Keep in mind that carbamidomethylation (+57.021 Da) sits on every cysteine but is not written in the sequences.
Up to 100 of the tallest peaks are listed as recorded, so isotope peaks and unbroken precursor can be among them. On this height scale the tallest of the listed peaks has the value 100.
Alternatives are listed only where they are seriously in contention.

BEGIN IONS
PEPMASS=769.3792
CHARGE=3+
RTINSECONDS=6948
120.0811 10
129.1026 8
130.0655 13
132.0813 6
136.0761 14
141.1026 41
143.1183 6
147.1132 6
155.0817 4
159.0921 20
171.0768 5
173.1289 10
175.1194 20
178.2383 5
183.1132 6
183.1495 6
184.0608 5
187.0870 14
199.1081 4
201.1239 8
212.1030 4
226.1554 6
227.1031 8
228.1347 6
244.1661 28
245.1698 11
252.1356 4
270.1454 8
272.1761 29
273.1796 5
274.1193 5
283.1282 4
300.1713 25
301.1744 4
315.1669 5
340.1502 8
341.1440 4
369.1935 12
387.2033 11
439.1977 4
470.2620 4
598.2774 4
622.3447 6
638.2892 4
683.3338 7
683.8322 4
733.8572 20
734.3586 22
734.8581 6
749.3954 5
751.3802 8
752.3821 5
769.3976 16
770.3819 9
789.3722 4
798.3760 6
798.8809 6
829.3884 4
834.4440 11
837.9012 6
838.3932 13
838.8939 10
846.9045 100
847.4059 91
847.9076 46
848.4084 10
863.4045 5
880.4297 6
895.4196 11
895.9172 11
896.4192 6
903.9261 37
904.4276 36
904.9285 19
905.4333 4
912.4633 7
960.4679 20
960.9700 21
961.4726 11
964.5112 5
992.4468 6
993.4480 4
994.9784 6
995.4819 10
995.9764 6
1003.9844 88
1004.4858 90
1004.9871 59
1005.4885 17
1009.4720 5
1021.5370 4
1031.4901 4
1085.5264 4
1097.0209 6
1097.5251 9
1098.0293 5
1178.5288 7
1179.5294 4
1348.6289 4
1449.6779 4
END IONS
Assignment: LWSLNPETGLWEEESGFRR (confident, 99%)
Mods: none; Chemical formula: C104H152N28O32; Calculated monoisotopic mass: 2305.1127 Da; Bond coverage: 14 of 18; Protein match: Cartilage intermediate layer protein 2 (CILP2, Q8IUL8); Protein's organism: Homo sapiens; Neutral mass: 2305.116 Da
Ion assignments: 120.0811 (F immonium), 159.0921 (W immonium), 173.1289 (int. SL-CO), 175.1194 (y1), 183.1132 (int. SL-H2O), 199.1081 (int. PE-CO), 201.1239 (int. SL), 212.1030 (int. NP), 227.1031 (int. PE), 228.1347 (int. LN), 272.1761 (a2), 273.1796 (a2 isotope), 274.1193 (int. WS), 300.1713 (b2), 301.1744 (b2 isotope), 315.1669 (int. SLN), 341.1440 (int. NPE), 369.1935 (b3-H2O), 387.2033 (b3), 598.2774 (y9^2+), 622.3447 (y5), 683.3338 (y11^2+), 683.8322 (y11^2+ isotope), 733.8572 (y12^2+), 734.3586 (y6-NH3), 751.3802 (y6), 752.3821 (y6 isotope), 789.3722 (y13-H2O^2+), 798.3760 (y13^2+), 798.8809 (y13^2+ isotope), 837.9012 (y14-H2O^2+), 838.3932 (y14-NH3^2+), 838.8939 (y14-NH3^2+ isotope), 846.9045 (y14^2+), 847.4059 (y14^2+ isotope), 847.9076 (y14^2+ 2nd isotope), 848.4084 (y14^2+ 3rd isotope), 863.4045 (y7-NH3), 880.4297 (y7), 895.4196 (y15-NH3^2+), 895.9172 (y15-NH3^2+ isotope), 896.4192 (y15-NH3^2+ 2nd isotope), 903.9261 (y15^2+), 904.4276 (y15^2+ isotope), 904.9285 (y15^2+ 2nd isotope), 905.4333 (y15^2+ 3rd isotope), 960.4679 (y16^2+), 960.9700 (y16^2+ isotope), 961.4726 (y16^2+ 2nd isotope), 992.4468 (y8-NH3), 993.4480 (y8-NH3 isotope), 994.9784 (y17-H2O^2+), 995.4819 (y17-H2O^2+ isotope), 995.9764 (y17-H2O^2+ 2nd isotope), 1003.9844 (y17^2+), 1004.4858 (y17^2+ isotope), 1004.9871 (y17^2+ 2nd isotope), 1005.4885 (y17^2+ 3rd isotope), 1009.4720 (y8), 1097.0209 (y18^2+), 1097.5251 (y18^2+ isotope), 1098.0293 (y18^2+ 2nd isotope), 1178.5288 (y9-NH3), 1179.5294 (y9-NH3 isotope), 1348.6289 (y11-NH3), 1449.6779 (y12-NH3)

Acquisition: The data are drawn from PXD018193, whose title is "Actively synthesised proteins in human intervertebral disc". The biological source of the sample is Homo sapiens. The sample: material: annulus fibrosus; clinical group: adolescent idiopathic scoliosis (young, non-degenerated); treatment: ex vivo explant culture with heavy arginine and lysine in hypoxia (1% oxygen); time: 7 days; medium: arginine- and lysine-free alpha-MEM with 10% dialysed FBS, Arg6 and Lys4. enzyme=trypsin. Acquisition: HCD on Orbitrap Fusion Lumos.